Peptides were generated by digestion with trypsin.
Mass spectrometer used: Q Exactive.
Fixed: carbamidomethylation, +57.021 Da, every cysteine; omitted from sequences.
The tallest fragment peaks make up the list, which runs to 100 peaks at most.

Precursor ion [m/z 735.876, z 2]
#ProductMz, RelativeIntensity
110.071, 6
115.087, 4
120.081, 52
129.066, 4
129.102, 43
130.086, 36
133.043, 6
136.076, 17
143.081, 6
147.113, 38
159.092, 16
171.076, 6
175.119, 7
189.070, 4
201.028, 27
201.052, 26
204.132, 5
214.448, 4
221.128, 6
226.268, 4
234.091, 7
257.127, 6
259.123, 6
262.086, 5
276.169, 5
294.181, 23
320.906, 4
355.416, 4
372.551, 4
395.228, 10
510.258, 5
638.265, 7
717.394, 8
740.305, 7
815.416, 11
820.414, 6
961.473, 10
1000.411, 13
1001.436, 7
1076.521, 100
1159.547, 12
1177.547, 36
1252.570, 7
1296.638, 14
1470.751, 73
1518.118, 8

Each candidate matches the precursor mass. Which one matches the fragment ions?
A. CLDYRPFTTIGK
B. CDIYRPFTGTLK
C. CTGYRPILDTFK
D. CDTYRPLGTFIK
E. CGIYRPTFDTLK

C, peptide CTGYRPILDTFK. b and y ions matched in the spectrum: 2 for A, 1 for B, 9 for C, 1 for D and 1 for E.

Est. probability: 99%
Fragment matches: Imm-F at 120.08, y1-H2O at 129.10, y1-NH3 at 130.09, a1 at 133.04, Imm-Y at 136.08, y1 at 147.11, a2 at 234.09, b2 at 262.09, y2-H2O at 276.17, y2 at 294.18, y3 at 395.23, y4 at 510.26, b5 at 638.27, b8 at 961.47, b9 at 1076.52, b10-H2O at 1159.55, b10 at 1177.55